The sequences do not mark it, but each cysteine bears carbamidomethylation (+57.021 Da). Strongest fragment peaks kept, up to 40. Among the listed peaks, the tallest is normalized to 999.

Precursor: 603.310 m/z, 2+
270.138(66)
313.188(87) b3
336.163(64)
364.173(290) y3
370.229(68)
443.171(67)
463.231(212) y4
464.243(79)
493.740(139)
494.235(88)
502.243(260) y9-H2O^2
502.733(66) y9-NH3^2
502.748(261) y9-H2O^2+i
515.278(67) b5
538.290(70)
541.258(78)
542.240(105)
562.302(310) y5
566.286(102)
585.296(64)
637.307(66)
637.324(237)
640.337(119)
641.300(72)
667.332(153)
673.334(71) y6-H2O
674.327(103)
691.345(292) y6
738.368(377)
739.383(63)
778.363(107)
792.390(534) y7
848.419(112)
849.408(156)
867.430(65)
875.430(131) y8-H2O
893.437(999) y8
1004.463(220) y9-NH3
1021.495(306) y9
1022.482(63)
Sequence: ALQTTEVVHAH
Match probability: 99%
Mods: none | Chemical formula: C52H84N16O17 | Share of listed intensity explained: 61% | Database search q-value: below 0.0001 | Neutral mass: 1204.605 Da | Termini: one end was not made by the enzyme

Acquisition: Recorded for this sample: organism: Macaca fascicularis; material: sperm. Proteolytic enzyme: trypsin. MS instrument: timsTOF Pro.